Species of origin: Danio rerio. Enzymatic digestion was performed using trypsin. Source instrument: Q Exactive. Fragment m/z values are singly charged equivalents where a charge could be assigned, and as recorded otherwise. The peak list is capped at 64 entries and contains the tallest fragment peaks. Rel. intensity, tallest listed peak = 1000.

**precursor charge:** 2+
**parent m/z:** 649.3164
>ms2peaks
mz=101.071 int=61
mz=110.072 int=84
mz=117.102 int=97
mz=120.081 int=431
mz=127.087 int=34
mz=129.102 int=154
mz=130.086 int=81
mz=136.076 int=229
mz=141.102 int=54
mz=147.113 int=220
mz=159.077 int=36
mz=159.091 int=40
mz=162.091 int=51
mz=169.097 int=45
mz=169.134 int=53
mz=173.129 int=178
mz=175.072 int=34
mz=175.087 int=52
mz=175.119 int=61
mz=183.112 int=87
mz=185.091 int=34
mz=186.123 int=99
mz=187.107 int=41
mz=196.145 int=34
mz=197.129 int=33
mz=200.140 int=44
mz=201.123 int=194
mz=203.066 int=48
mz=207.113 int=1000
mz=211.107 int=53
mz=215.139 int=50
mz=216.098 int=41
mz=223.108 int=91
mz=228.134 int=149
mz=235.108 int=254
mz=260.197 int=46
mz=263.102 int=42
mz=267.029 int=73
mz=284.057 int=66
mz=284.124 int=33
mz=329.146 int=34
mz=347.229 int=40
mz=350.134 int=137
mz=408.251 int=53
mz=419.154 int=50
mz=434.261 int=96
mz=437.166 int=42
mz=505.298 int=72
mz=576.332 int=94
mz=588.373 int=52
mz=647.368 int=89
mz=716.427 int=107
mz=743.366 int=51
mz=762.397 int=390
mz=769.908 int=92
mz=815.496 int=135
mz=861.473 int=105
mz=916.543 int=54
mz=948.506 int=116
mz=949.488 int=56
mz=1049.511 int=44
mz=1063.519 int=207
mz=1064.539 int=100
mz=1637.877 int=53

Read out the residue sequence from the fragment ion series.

The precursor m/z of 649.3164 at charge 2+ translates to a neutral mass of 1296.618 Da.

The y ladder begins at 19.018 (water plus a proton) and is read from the C-terminus:
y1 147.113: +128.095 = K
y2 260.197: +113.084 = L/I
y3 347.229: +87.032 = S
y4 434.261: +87.032 = S
y5 505.298: +71.037 = A
y6 576.332: +71.034 = A
y7 647.368: +71.036 = A
y8 762.397: +115.029 = D
y9 861.473: +99.076 = V
y10 948.506: +87.033 = S
y11 1063.519: +115.013 = D
The gap from the last y ion to the whole peptide (MH+) is 234.11, which corresponds to a mass that would fit A + Y, or F + S, or H + P

Beginning at a proton (1.007), read the b ions from the N-terminus:
b2 235.108: +234.101 = a mass that would fit A + Y, or F + S, or H + P
b3 350.134: +115.026 = D
b4 437.166: +87.032 = S

From these steps alone: <234.101>DSVDAAASSLK. L = Leu or Ile.

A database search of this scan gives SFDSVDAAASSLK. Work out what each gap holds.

234.101 Da is SF, whose residues add up to 234.100.
Calculated mass 1296.620 Da; observed 1296.618 Da.

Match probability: 0.99
Marked peaks: 120.081 (Imm-F), 129.102 (y1-H2O+), 130.086 (y1-NH3+), 147.113 (y1+), 159.077 (int(AS)), 169.097 (int(SV-H2O)), 173.129 (int(SL-CO)), 175.072 (int(SS)), 183.112 (int(SL-H2O)), 187.107 (int(SV)), 201.123 (int(SL)), 203.066 (int(DS)), 207.113 (a2+), 235.108 (b2+), 260.197 (y2+), 263.102 (int(FD)), 329.146 (int(DAAA)), 347.229 (y3+), 350.134 (b3+), 419.154 (b4-H2O+), 434.261 (y4+), 437.166 (b4+), 505.298 (y5+), 576.332 (y6+), 647.368 (y7+), 762.397 (y8+), 861.473 (y9+), 948.506 (y10+), 1063.519 (y11+)